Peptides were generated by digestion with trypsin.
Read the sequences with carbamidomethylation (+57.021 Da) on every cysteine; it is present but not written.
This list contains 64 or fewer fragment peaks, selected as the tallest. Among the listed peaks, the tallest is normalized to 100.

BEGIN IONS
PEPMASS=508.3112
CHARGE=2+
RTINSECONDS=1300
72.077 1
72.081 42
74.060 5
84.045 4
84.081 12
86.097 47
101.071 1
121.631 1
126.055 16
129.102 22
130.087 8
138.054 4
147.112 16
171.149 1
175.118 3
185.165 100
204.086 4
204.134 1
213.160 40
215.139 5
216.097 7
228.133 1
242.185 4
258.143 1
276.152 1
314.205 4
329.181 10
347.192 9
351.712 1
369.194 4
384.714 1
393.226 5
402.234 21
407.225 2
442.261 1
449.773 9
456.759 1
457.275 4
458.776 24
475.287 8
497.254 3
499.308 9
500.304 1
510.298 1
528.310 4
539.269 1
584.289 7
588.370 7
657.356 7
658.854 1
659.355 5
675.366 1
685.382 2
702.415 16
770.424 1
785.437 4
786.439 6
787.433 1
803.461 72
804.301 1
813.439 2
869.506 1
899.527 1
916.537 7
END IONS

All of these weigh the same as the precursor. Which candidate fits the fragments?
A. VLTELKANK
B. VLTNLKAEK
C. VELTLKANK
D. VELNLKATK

Candidate B, VLTNLKAEK. b and y ions matched: 10 for A, 14 for B, 4 for C and 4 for D.

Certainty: confident, 99%
Fragment assignments:
147.112 → y1
276.152 → y2
347.192 → y3
475.287 → y4
588.370 → y5
702.415 → y6
351.712 → y6²⁺
803.461 → y7
402.234 → y7²⁺
916.537 → y8
458.776 → y8²⁺
213.160 → b2
314.205 → b3
869.506 → b8
129.102 → y1-H2O
130.087 → y1-NH3
258.143 → y2-H2O
329.181 → y3-H2O
457.275 → y4-H2O
685.382 → y6-NH3
786.439 → y7-NH3
393.226 → y7-H2O²⁺
449.773 → y8-H2O²⁺
185.165 → a2
499.308 → precursor-H2O²⁺
215.139 → LT internal
216.097 → TN internal
228.133 → NL internal
242.185 → LK internal
72.081 → Imm-V
74.060 → Imm-T
84.045 → Imm-E-H2O
84.081 → Imm-K-NH3
86.097 → Imm-L/I